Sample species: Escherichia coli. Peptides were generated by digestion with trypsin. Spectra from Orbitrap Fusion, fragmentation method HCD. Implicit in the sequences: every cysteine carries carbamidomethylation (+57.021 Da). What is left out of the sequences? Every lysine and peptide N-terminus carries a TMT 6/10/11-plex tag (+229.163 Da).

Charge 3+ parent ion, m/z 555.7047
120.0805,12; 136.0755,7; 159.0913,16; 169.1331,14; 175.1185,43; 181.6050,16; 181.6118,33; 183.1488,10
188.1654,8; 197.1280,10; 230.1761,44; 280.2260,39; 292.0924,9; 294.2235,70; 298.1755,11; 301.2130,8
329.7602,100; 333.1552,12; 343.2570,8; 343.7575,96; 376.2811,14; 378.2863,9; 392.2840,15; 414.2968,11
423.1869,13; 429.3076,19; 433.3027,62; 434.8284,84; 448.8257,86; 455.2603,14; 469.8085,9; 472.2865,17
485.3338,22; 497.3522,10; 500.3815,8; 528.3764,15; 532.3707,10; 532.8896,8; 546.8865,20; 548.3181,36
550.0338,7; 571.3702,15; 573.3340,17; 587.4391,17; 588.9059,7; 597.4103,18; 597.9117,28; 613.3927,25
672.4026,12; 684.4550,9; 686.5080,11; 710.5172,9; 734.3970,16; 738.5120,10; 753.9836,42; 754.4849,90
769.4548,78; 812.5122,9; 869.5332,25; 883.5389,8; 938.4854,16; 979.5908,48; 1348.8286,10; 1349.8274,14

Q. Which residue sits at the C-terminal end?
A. R, that is, arginine.

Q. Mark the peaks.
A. 175.1185 [y1]; 472.2865 [y4]; 573.3340 [y5]; 672.4026 [y6]; 769.4548 [y7]; 979.5908 [y9]; 587.4391 [b1]; 294.2235 [b1^2+]; 686.5080 [b2]; 343.7575 [b2^2+]; 392.2840 [b3^2+]; 448.8257 [b4^2+]; 497.3522 [b5^2+]; 546.8865 [b6^2+]; 597.4103 [b7^2+]; 455.2603 [y4-17]; 588.9059 [b7-17^2+]; 550.0338 [prec-17^3+]

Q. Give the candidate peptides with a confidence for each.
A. KVPLPVTPSLR
ID confidence: 99%

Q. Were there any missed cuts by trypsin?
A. Missed cleavages: 1; C-terminal to K1.